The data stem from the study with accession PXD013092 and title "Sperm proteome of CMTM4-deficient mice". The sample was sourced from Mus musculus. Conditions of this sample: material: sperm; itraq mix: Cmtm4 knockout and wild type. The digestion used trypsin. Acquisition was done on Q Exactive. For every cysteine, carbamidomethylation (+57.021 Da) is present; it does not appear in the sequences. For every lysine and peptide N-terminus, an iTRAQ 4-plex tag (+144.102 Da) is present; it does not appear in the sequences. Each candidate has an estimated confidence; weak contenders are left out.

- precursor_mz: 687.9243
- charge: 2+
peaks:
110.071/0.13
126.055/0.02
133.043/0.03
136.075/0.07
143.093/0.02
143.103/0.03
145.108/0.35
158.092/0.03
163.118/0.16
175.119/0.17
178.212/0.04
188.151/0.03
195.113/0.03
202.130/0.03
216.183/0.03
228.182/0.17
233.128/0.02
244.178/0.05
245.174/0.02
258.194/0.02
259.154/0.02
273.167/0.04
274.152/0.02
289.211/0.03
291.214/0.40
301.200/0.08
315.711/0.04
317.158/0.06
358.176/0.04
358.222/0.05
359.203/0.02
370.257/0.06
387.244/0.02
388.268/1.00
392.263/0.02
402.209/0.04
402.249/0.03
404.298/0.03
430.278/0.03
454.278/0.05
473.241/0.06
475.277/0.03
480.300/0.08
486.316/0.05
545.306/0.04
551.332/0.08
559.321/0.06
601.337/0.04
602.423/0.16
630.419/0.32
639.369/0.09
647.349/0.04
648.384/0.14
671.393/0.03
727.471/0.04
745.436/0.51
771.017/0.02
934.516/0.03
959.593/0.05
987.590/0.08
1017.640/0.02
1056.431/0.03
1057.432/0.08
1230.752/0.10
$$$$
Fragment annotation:
y1 291.214
y2 388.268
y3 551.332
y4 648.384
y5 745.436
y6 1017.640
b1 244.178
b2 358.222
b3 630.419
b4 727.471
b6 987.590
y2-H2O 370.257
a1 216.183
a3 602.423
a6 959.593
int. PP 195.113
int. PPY 358.176
immonium Y 136.075
cleaved tag 145.108
Putative peptide: VNKPPYPK (near certain)
Modified residues: only the fixed ones
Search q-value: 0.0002
Neutral mass: 1373.834 Da
Residues whose order the peaks leave open: none